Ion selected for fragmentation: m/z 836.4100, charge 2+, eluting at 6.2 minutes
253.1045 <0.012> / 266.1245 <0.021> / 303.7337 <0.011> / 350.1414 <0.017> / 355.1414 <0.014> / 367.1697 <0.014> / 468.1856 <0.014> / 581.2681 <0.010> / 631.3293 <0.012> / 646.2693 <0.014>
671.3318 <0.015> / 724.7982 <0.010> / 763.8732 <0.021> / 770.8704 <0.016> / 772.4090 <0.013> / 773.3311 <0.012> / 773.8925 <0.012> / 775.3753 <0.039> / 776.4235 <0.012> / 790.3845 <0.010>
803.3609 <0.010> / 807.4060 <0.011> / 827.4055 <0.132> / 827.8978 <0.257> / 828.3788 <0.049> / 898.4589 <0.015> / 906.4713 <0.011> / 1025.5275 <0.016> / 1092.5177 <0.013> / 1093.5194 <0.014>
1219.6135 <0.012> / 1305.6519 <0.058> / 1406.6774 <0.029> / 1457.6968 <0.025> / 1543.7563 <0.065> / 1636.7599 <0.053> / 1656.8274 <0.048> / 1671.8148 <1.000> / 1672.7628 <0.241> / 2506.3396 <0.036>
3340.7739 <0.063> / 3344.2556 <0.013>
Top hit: (+57.02)-AHTSTTQLQEELEK
Match confidence: 40%
Observed mass: 1670.805 Da
Explained peaks: {"y6": 775.38, "y11": 1305.65, "y12": 1406.68, "y13": 1543.76, "b2": 266.12, "b3": 367.17, "y13-NH3²⁺": 763.87, "precursor-H2O²⁺": 827.41, "precursor-NH3²⁺": 827.90, "precursor": 1671.81}

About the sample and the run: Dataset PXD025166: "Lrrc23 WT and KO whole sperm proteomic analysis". Species sampled: Mus musculus. Recorded for this sample: material: sperm; genotype: wild type; extract: urea lysate, trypsin digest. The enzyme used for digestion was trypsin. Instrument used: timsTOF Pro.